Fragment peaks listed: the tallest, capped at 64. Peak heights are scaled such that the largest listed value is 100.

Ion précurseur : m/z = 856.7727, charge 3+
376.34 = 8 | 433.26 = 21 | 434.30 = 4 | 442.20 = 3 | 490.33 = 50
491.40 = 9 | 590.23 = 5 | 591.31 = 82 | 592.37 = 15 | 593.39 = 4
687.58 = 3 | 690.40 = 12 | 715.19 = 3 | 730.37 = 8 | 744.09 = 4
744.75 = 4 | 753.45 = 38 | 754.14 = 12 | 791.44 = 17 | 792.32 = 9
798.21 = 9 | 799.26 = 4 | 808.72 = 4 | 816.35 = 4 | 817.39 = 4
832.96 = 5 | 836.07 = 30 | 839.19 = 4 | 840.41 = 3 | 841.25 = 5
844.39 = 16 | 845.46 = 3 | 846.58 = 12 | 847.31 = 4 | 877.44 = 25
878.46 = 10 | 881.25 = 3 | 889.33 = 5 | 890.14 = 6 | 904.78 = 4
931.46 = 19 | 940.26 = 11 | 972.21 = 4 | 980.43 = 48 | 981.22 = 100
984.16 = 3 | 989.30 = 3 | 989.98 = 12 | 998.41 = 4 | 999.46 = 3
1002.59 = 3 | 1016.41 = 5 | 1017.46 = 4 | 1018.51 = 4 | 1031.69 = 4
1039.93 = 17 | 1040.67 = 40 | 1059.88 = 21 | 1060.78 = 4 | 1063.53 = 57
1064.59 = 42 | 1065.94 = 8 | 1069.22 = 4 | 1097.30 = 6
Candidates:
1. [+229.1629]-LC[+57.0215]NIFWPNDDC[+57.0215]ITVTGGK[+229.1629]: 99%
Formula: C108[13C]8H180N26[15N]2O33S2; Error: +1.7 ppm; Explained intensity: 56%; Bond coverage: 12 of 17; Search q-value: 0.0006; Taxon: Paratrimastix pyriformis; Measured neutral mass: 2567.296 Da; Order taken from the database: L1-I4, P7-D9
Peak assignments: 591.31 [y4], 1063.53 [b6], 490.33 [y3], 980.43 [b14-18^2], 1064.59 [y8], 753.45 [y12^2], 877.44 [b5], 433.26 [y2], 791.44 [y6], 1039.93 [b15^2], 592.37 [y4 M+1], 690.40 [y5], 846.58 [y13^2], 940.26 [b13^2], 878.46 [b5 M+1], 491.40 [y3 M+1], 792.32 [y6 M+1], 730.37 [b4], 376.34 [y1], 590.23 [y9^2], 832.96 [b11^2], 434.30 [y2 M+1]

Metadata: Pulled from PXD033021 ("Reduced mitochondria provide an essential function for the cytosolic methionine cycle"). The biological source of the sample is Paratrimastix pyriformis. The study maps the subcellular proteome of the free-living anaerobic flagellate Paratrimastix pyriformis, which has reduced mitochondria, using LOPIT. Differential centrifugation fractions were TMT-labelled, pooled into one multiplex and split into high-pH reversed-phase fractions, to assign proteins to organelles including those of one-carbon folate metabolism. Sample conditions: material: cells; tmt channels: differential centrifugation subcellular fractions (LOPIT). Digestion was done with trypsin. How were the spectra acquired? On Orbitrap Fusion, using CID. Fragment tolerance: 0.5 m/z.